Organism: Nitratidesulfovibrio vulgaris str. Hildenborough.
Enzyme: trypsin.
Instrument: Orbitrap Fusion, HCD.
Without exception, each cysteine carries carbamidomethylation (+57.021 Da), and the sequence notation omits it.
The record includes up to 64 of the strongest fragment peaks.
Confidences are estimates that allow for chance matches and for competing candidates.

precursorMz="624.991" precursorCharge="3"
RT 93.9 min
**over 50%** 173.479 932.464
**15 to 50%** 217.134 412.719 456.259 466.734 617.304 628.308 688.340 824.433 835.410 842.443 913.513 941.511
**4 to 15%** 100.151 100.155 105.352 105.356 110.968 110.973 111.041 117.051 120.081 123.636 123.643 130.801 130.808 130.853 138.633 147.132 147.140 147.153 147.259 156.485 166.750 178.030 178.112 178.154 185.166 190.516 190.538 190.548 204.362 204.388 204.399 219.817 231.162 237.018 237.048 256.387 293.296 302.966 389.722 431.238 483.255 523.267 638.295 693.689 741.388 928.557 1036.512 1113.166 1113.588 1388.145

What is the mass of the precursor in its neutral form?
1871.951 Da. Working: subtract the proton mass 1.00728 from the m/z, then multiply by 3.

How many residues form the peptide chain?
17 residues.

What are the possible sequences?
  RIADGDLTVPFAGEQQR, 99%

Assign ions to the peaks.
120.081 -> immonium F, 412.719 -> b8-H2O^2+, 431.238 -> y3, 456.259 -> b4, 466.734 -> y8^2+, 617.304 -> y5, 628.308 -> b6, 688.340 -> y6, 741.388 -> b7, 824.433 -> b8-H2O, 835.410 -> y7, 842.443 -> b8, 913.513 -> a9, 932.464 -> y8, 941.511 -> b9

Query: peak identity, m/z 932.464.
m/z 932.464 is assigned as y8, that is, the last 8 residues (PFAGEQQR), charge 1+.

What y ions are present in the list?
y3, y5, y6, y7 and y8.

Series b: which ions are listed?
b4, b6, b7, b8 and b9.